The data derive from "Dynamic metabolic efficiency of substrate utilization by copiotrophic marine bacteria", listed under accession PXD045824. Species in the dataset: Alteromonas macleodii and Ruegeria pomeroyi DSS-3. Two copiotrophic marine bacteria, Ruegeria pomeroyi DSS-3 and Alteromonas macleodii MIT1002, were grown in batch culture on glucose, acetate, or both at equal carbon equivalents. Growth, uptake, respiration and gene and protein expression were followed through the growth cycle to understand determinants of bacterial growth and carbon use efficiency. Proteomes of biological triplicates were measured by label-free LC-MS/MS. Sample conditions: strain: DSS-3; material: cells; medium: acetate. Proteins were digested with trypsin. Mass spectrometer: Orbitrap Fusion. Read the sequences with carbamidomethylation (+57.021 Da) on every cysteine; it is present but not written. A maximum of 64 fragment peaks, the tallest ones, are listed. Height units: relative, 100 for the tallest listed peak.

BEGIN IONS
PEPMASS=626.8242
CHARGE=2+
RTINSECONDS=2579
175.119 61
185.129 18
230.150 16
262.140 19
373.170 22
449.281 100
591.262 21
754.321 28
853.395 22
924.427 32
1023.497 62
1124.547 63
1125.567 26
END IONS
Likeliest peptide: KTVAVYAEEDK
Match confidence: firm
Alternative assignments: none
Chemical formula: C55H89N13O20; Calculated mass: 1251.6347 Da; Error: -0.7 ppm; Intensity explained: 58%; Protein: Pyruvate carboxylase (pyc, Q5LU87); Residues: 29-39; Taxon: Ruegeria pomeroyi; Residues whose order the peaks leave open: A7-E9, D10-K11
Peak labels: y2 +DK at 262.140, y5 +AEE at 591.262, y6 +Y at 754.321, y7 +V at 853.395, y8 +A at 924.427, y9 +V at 1023.497, y10 +T at 1124.547, b2 +KT at 230.150, y3-18 at 373.170